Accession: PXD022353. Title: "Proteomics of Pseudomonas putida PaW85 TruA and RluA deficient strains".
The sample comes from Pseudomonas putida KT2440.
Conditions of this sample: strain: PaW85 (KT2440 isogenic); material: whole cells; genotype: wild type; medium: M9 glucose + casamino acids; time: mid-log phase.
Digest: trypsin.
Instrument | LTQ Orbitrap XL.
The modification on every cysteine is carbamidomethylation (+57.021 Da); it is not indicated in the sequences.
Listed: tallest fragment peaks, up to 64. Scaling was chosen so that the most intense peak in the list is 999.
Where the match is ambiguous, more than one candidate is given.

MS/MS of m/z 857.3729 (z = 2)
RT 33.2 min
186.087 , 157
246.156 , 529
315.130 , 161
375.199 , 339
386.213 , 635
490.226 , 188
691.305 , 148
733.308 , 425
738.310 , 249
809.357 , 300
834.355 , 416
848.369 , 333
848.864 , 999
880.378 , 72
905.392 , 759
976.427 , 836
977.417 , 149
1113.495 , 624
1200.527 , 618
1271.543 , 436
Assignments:
246.156 → y2
375.199 → y3
490.226 → y4
733.308 → y7
834.355 → y8
905.392 → y9
976.427 → y10
1113.495 → y11
1200.527 → y12
1271.543 → y13
186.087 → b2
315.130 → b3
738.310 → b7
809.357 → b8
880.378 → b9
691.305 → y14-H2O 2+
848.369 → precursor-H2O 2+
848.864 → precursor-NH3 2+
Likeliest peptide: NAEQASHAATGADDEAR
Conf.: firm
PTMs: none
Elemental formula: C66H104N24O30
Precursor mass error: -2.2 ppm
Share of listed intensity explained: 91%
Backbone bonds with an ion: 12 of 16
Protein match: Methyl-accepting chemotaxis protein McpS (mcpS, Q88E10)
Location: 416-432
Protein's organism: Pseudomonas putida
Order not fixed by the main ion series: N1-A2, G11-D13, A16-R17